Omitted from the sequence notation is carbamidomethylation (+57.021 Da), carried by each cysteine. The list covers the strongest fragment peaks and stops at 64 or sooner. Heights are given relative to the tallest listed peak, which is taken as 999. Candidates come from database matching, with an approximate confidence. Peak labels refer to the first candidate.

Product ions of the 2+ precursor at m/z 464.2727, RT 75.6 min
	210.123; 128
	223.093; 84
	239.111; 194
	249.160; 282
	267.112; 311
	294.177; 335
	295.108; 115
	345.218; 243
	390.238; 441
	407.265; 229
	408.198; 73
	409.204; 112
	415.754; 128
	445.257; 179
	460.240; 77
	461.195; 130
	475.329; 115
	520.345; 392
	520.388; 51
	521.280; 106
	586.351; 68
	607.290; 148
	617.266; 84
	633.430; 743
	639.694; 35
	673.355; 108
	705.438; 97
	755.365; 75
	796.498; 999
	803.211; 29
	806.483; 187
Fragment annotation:
a2 267.112
y2 294.177
b2 295.108
y3-NH3 390.238
y3 407.265
b3 408.198
y4 520.345
b4 521.280
y5 633.430
y6 796.498
Best candidate: MYILLFK
Confidence: 0.99
Chemical formula: C47H74N8O9S; Calculated monoisotopic mass: 926.5299 Da; Share of listed intensity explained: 59%; Backbone bonds with an ion: 5 of 6; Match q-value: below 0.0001; Protein match: Uncharacterized conserved protein (SAMN05444388_10135, A0A1M5FPD4); Neutral mass: 926.531 Da; Stretches of unproven order: F6-K7

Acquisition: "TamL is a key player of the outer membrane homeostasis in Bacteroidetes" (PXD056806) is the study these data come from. Source organism: Flavobacterium johnsoniae. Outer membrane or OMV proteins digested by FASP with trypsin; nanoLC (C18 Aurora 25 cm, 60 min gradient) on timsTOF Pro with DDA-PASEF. Experimental condition: medium: CYE medium. Protease for the digest: trypsin. Data were collected on timsTOF Pro.